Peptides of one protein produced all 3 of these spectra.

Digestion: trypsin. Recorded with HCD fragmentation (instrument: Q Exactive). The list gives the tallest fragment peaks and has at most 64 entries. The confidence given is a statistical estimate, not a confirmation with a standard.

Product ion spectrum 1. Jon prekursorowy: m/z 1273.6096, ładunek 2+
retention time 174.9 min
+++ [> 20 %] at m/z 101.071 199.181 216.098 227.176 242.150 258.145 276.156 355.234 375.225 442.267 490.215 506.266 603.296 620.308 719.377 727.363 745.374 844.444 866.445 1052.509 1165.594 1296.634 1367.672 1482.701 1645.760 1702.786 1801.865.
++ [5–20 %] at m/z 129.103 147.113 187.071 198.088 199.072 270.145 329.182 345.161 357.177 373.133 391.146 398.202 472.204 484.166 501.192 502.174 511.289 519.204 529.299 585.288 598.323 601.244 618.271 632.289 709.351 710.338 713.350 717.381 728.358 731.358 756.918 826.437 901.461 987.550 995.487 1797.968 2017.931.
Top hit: ILQSSSEVGYDAMLGEFVNMVEK
How sure: 0.99
Fragment assignments: 147.113 is y1 +K, 276.156 is y2 +E, 375.225 is y3 +V, 506.266 is y4 +M, 620.308 is y5 +N, 719.377 is y6 +V, 866.445 is y7 +F, 995.487 is y8 +E, 1052.509 is y9 +G, 1165.594 is y10 +L, 1296.634 is y11 +M, 1367.672 is y12 +A, 1482.701 is y13 +D, 1645.760 is y14 +Y, 1702.786 is y15 +G, 1801.865 is y16 +V, 2017.931 is y18 +SE, 227.176 is b2 +IL, 355.234 is b3 +Q, 442.267 is b4 +S, 529.299 is b5 +S, 745.374 is b7 +SE, 844.444 is b8 +V, 901.461 is b9 +G, 129.103 is y1-H2O, 258.145 is y2-H2O, 511.289 is b5-H2O, 598.323 is b6-H2O, 727.363 is b7-H2O, 826.437 is b8-H2O, 199.181 is a2, 717.381 is a7, 187.071 is internal DA, 198.088 is internal QS-H2O, 216.098 is internal QS, 242.150 is internal LQ, 329.182 is internal LQS, 345.161 is internal VNM, 391.146 is internal SSSE, 101.071 is imm Q

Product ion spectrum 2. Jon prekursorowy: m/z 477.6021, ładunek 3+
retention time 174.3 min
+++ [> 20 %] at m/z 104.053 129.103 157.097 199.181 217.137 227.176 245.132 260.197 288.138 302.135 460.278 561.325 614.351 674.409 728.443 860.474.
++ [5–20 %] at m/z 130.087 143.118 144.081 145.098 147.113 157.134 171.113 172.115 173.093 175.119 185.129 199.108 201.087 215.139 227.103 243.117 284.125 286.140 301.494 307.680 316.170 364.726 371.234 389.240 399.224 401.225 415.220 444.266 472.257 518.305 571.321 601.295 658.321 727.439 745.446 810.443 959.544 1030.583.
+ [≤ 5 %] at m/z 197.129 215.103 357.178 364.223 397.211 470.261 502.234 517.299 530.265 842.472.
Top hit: GVMLAVDAITAELK
How sure: 0.99
Fragment assignments: 147.113 is y1 +K, 260.197 is y2 +L, 389.240 is y3 +E, 460.278 is y4 +A, 561.325 is y5 +T, 674.409 is y6 +I, 745.446 is y7 +A, 860.474 is y8 +D, 959.544 is y9 +V, 1030.583 is y10 +A, 157.097 is b2 +GV, 288.138 is b3 +M, 401.225 is b4 +L, 472.257 is b5 +A, 130.087 is y1-NH3, 371.234 is y3-H2O, 727.439 is y7-H2O, 364.223 is y7-H2O(2+), 129.103 is a2, 444.266 is a5, 143.118 is internal AV-CO, 145.098 is internal TA-CO, 157.134 is internal LA-CO, 171.113 is internal AV, 173.093 is internal TA, 185.129 is internal LA, 197.129 is internal IT-H2O, 201.087 is internal AE, 215.103 is internal VD, 215.139 is internal IT, 217.137 is internal ML-CO, 245.132 is internal ML, 284.125 is internal TAE-H2O, 286.140 is internal AVD, 302.135 is internal TAE, 316.170 is internal MLA, 357.178 is internal AVDA, 399.224 is internal LAVD, 415.220 is internal ITAE, 104.053 is imm M

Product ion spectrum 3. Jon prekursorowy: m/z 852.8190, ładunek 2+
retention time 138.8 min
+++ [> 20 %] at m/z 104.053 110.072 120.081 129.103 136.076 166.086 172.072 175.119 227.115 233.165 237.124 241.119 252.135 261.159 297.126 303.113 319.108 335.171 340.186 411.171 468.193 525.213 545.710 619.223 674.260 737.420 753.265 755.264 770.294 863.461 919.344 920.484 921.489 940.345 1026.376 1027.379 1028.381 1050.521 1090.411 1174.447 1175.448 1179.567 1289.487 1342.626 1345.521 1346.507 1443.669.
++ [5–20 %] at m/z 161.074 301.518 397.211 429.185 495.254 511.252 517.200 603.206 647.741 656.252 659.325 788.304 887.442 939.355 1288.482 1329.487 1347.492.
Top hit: EPAMGGMGGMGGGM(ox)GGGMF
How sure: 0.98
Fragment assignments: 166.086 is y1 +F, 297.126 is y2 +M, 411.171 is y4 +GG, 468.193 is y5 +G, 429.185 is b4, 674.260 is b7 +GGM, 788.304 is b9 +GG, 919.344 is b10 +M, 1090.411 is b13 +GGG, 525.213 is b6-H2O, 656.252 is b7-H2O, 770.294 is b9-H2O, 172.072 is internal GGG, 303.113 is internal GGMG, 319.108 is internal GGGM(ox), 104.053 is imm M, 120.081 is imm F

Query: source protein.
60 kDa heat shock protein, mitochondrial (HSPD1, Q5ZL72, Gallus gallus).

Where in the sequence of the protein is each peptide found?
GVMLAVDAITAELK (143-156), ILQSSSEVGYDAMLGEFVNMVEK (494-516), EPAMGGMGGMGGGMGGGMF (555-573).

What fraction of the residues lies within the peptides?
They cover 56 of 573 residues (10%).